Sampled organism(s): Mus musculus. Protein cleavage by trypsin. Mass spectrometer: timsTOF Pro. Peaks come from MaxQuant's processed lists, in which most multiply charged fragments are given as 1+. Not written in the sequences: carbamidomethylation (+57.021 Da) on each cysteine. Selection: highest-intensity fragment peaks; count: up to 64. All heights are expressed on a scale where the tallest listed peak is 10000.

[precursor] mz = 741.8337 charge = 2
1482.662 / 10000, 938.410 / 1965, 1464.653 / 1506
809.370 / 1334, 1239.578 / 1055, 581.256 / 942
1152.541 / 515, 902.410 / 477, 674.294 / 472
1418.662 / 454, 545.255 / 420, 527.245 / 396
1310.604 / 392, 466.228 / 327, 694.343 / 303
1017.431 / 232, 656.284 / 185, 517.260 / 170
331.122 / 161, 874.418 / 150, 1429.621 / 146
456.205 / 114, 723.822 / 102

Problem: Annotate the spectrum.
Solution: 466.228 y4, 581.256 y5, 694.343 y6, 809.370 y7, 938.410 y8, 1152.541 y9, 1239.578 y10, 1310.604 y11, 331.122 b4, 545.255 b5, 674.294 b6, 902.410 b8, 1017.431 b9, 527.245 b5-H2O, 656.284 b6-H2O, 517.260 a5, 874.418 a8, 1482.662 precursor

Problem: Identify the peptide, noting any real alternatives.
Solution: GDASK(hib)EDIDTAM(ox)K
Est. probability: 0.90

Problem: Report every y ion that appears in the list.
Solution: y4, y5, y6, y7, y8, y9, y10 and y11.

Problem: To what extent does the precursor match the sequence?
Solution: Against the calculated m/z of 741.8351, the error is -1.8 ppm.

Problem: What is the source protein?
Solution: Hydroxyacyl-coenzyme A dehydrogenase, mitochondrial (Hadh, Q61425), residues 237 to 249.

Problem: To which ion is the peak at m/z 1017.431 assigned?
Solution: The annotation at m/z 1017.431 is b9, which stands for the first 9 residues (GDASKEDID), charge 1+.